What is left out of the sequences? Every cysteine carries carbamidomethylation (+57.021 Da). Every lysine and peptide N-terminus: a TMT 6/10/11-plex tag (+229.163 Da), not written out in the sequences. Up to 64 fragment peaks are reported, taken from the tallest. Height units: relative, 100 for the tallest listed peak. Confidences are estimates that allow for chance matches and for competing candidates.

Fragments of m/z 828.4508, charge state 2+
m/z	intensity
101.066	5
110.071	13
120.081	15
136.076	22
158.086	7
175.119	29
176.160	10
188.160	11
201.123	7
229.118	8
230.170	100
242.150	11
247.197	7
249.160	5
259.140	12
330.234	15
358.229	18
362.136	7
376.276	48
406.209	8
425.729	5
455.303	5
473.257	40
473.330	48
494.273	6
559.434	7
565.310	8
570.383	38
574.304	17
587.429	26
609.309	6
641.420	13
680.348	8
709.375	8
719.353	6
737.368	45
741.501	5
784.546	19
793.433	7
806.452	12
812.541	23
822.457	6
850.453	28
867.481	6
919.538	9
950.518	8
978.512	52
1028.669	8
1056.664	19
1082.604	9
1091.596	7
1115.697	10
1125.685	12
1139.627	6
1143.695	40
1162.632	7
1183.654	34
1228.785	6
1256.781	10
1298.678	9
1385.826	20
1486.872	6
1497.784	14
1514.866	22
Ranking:
1. QDTYLQIAAFTR (confidence 0.99)
Modified residues: only the fixed ones
Precursor mass error: -0.7 ppm
Backbone bonds with an ion: 9 of 11
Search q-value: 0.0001
Organism: Homo sapiens
Observed mass: 1654.887 Da
Residues the ladder does not order: A9-T11
Assignments:
y1	175.119
y4	494.273
y5	565.310
y7	806.452
y8	919.538
y9	1082.604
y10	1183.654
y11	1298.678
b1	358.229
b2	473.257
b3	574.304
b4	737.368
b5	850.453
b6	978.512
b7	1091.596
b8	1162.632
y2-NH3	259.140
y3-NH3	406.209
b4-H2O	719.353
a1	330.234
a4	709.375
a5	822.457
a6	950.518
Imm-F	120.081
Imm-Y	136.076
intact tag	230.170

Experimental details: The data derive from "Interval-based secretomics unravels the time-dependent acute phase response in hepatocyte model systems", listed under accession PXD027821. Organism(s): Homo sapiens. Sample conditions: material: secretome (cell culture supernatant). The digest was prepared with trypsin. MS instrument: Q Exactive.